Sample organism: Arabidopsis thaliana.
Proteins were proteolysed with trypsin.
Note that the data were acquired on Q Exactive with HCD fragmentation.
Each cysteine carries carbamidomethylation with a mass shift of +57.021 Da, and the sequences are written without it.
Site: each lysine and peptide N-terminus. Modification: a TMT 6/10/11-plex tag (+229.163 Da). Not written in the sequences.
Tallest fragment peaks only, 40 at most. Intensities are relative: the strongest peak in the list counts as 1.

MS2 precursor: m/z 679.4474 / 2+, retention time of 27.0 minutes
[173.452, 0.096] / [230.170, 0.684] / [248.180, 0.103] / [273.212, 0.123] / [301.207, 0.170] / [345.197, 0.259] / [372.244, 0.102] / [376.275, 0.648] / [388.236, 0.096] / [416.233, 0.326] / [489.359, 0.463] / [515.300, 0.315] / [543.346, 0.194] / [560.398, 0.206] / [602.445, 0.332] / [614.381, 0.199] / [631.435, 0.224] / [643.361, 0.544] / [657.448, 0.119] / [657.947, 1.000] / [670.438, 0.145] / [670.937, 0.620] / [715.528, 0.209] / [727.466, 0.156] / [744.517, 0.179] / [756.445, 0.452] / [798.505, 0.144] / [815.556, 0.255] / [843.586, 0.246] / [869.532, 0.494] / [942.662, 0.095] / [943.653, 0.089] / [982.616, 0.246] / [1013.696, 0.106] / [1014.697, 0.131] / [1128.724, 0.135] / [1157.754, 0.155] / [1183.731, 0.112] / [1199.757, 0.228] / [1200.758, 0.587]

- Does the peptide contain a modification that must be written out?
  Nope.

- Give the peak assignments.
  376.275 = y1, 489.359 = y2, 602.445 = y3, 715.528 = y4, 843.586 = y5, 942.662 = y6, 1013.696 = y7, 345.197 = b1, 416.233 = b2, 515.300 = b3, 643.361 = b4, 756.445 = b5, 869.532 = b6, 982.616 = b7, 388.236 = a2, 670.438 = precursor-H2O 2+, 670.937 = precursor-NH3 2+, 230.170 = whole tag, 1014.697 = y7 13C

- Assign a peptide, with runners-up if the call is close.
  DAVQIIIK (prob. 90%)

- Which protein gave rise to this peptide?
  Probable phosphoglucomutase, cytoplasmic 1 (At1g23190, O49299), residues 69 to 76; number of other genes with the same peptide: 3.

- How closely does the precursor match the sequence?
  The calculated m/z equals 679.4446; accordingly, the error equals +4.1 ppm.

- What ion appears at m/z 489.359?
  m/z 489.359, ion y2, the last 2 residues (IK), charge 1+.